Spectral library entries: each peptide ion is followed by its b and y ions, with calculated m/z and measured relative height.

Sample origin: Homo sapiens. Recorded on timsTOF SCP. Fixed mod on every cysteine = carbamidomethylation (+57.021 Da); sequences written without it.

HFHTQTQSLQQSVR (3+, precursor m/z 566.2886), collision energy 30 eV
285.135 72 b2
326.154 51 b5++
361.219 52 y3
422.194 62 b3
440.707 71 b7++
484.223 100 b8++
489.278 65 y4
540.765 80 b9++
617.337 57 y5
706.866 42 y12++
730.421 40 y6
817.453 50 y7
880.406 48 b7
945.511 21 y8

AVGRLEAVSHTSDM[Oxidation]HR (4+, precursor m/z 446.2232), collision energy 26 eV
312.178 81 y2
384.235 72 b4
450.193 99 y7++
459.213 94 y3
493.709 100 y8++
497.319 55 b5
543.243 46 y9++
574.240 45 y4
626.362 68 b6
661.272 32 y5
697.399 46 b7
762.320 78 y6
986.411 67 y8

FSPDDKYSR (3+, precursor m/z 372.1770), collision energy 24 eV
262.151 66 y2
277.158 100 y4++
425.214 58 y3
440.712 83 y7++
484.228 52 y8++
553.309 44 y4
668.336 38 y5
783.363 29 y6
880.416 39 y7

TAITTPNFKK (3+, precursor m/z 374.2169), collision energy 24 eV
317.190 100 y5++
536.319 30 y4
633.372 37 y5
734.420 46 y6
835.467 55 y7

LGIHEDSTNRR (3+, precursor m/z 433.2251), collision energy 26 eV
273.659 12 y4++
317.175 38 y5++
331.220 17 y2
374.688 51 y6++
421.256 10 b4
427.206 2 b8++
439.210 48 y7++
445.263 9 y3
507.739 100 y8++
546.311 9 y4
550.298 7 b5
562.278 3 b10++
564.281 41 y9++
592.792 76 y10++
633.343 34 y5
665.325 5 b6
748.370 8 y6
752.357 3 b7
853.405 3 b8
877.412 6 y7
1014.471 5 y8

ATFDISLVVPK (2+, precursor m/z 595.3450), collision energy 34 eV
244.166 90 y2
435.187 88 b4
442.302 100 y4
555.386 71 y5
642.419 71 y6
870.529 8 y8
1017.598 27 y9

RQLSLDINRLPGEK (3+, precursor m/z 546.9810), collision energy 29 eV
407.233 93 y7++
430.230 22 y4
485.283 44 b4
521.288 64 y9++
543.314 72 y5
548.815 72 b9++
605.357 61 b10++
621.346 51 y11++
653.883 60 b11++
682.394 100 b12++
713.394 55 b6
746.915 41 b13++
813.458 66 y7
1041.569 17 y9

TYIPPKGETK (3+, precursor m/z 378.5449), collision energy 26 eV
248.160 18 y2
281.663 47 y5++
330.190 38 y6++
377.203 16 y3
378.202 39 b3
378.716 100 y7++
379.216 38 b7++
434.225 50 y4
562.320 33 y5
572.308 28 b5
659.372 70 y6
700.403 35 b6
756.425 44 y7
757.424 38 b7

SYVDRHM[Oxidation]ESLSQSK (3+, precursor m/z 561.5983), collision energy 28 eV
251.103 45 b2
362.203 25 y3
379.683 42 b6++
389.701 46 y7++
449.235 36 y4
453.200 62 b7++
517.722 89 b8++
531.748 10 y9++
561.238 66 b9++
562.320 17 y5
609.798 35 y10++
617.780 45 b10++
621.299 52 b5
649.352 47 y6
667.312 80 y11++
716.846 100 y12++
758.358 22 b6
768.841 60 b13++
778.394 34 y7
798.378 58 y13++
925.430 11 y8

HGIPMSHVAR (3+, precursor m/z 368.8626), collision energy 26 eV
308.172 69 b3
345.224 62 y3
405.224 61 b4
465.734 100 b9++
482.283 79 y4
536.265 50 b5
569.315 59 y5
623.297 62 b6
700.356 83 y6
797.409 47 y7

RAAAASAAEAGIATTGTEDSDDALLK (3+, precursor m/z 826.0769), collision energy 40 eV
260.197 49 y2
299.183 28 b3
335.685 41 b8++
370.220 18 b4
373.281 43 y3
400.206 72 b9++
435.725 55 b10++
441.257 45 b5
444.318 15 y4
464.236 100 b11++
520.778 90 b12++
553.764 29 y10++
556.296 39 b13++
559.345 33 y5
599.326 31 b7
606.820 28 b14++
632.799 71 y12++
670.363 33 b8
683.323 38 y13++
718.841 28 y14++
761.404 23 y7
799.406 61 b9
870.443 43 b10
876.431 30 y8
927.464 41 b11
1005.474 26 y9
1040.548 18 b12
1106.521 15 y10
1111.585 24 b13
1163.543 14 y11
1165.559 34 b25++
1212.633 16 b14
1264.590 8 y12
1365.638 9 y13